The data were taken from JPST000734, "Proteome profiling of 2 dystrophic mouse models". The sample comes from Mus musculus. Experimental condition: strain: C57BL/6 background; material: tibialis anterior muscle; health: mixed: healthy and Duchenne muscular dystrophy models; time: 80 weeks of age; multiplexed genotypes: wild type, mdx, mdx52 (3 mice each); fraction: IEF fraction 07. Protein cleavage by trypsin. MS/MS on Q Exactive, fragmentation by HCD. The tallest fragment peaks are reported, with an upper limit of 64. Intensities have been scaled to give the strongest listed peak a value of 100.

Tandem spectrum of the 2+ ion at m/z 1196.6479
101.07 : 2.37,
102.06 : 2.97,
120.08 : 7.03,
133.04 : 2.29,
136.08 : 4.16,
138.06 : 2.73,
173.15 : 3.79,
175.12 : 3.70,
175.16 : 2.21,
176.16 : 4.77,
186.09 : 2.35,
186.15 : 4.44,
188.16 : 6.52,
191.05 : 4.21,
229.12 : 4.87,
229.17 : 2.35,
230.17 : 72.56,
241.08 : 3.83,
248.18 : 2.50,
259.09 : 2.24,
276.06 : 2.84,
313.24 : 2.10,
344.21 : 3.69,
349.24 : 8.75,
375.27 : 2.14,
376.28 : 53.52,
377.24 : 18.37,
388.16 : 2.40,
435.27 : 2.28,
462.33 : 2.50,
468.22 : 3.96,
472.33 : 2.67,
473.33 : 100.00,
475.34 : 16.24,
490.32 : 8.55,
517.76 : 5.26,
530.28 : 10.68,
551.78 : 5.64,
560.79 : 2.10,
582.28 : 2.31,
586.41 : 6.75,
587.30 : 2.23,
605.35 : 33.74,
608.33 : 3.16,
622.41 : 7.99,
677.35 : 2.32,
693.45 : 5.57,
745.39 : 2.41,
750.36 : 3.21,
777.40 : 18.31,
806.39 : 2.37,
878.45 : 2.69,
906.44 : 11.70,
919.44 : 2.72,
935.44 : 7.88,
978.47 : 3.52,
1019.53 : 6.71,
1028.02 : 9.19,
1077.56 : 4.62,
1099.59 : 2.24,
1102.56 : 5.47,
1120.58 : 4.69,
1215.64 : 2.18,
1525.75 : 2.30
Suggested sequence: (+229.16)-FLDGDELTLADC(+57.02)NLLPK(+229.16)
Est. probability: 0.99
Competing matches: nothing close
PTMs: a TMT 6/10/11-plex tag on the N-terminus, carbamidomethylation on C12 and a TMT 6/10/11-plex tag on K17 | Molecular formula: C101[13C]8H176N22[15N]2O33S | Share of listed intensity explained: 69% | Cleavages seen: 10 of 16 | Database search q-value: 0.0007
Assigned peaks:
101.07 : 2.37 none,
102.06 : 2.97 imm. E,
120.08 : 7.03 imm. F,
133.04 : 2.29 imm. C(cam),
136.08 : 4.16 none,
138.06 : 2.73 none,
173.15 : 3.79 none,
175.12 : 3.70 none,
175.16 : 2.21 none,
176.16 : 4.77 none,
186.09 : 2.35 none,
186.15 : 4.44 none,
188.16 : 6.52 none,
191.05 : 4.21 none,
229.12 : 4.87 LD internal,
229.17 : 2.35 none,
230.17 : 72.56 tag ion,
241.08 : 3.83 none,
248.18 : 2.50 none,
259.09 : 2.24 none,
276.06 : 2.84 DC(+57.02) internal,
313.24 : 2.10 none,
344.21 : 3.69 none,
349.24 : 8.75 a1,
375.27 : 2.14 none,
376.28 : 53.52 y1,
377.24 : 18.37 b1,
388.16 : 2.40 C(+57.02)NL internal,
435.27 : 2.28 none,
462.33 : 2.50 a2,
468.22 : 3.96 none,
472.33 : 2.67 none,
473.33 : 100.00 y2,
475.34 : 16.24 none,
490.32 : 8.55 b2,
517.76 : 5.26 none,
530.28 : 10.68 none,
551.78 : 5.64 none,
560.79 : 2.10 none,
582.28 : 2.31 none,
586.41 : 6.75 y3,
587.30 : 2.23 none,
605.35 : 33.74 b3,
608.33 : 3.16 none,
622.41 : 7.99 none,
677.35 : 2.32 none,
693.45 : 5.57 none,
745.39 : 2.41 none,
750.36 : 3.21 none,
777.40 : 18.31 b5,
806.39 : 2.37 none,
878.45 : 2.69 a6,
906.44 : 11.70 b6,
919.44 : 2.72 none,
935.44 : 7.88 none,
978.47 : 3.52 none,
1019.53 : 6.71 b7,
1028.02 : 9.19 none,
1077.56 : 4.62 none,
1099.59 : 2.24 none,
1102.56 : 5.47 b8-H2O,
1120.58 : 4.69 b8,
1215.64 : 2.18 b9-H2O,
1525.75 : 2.30 none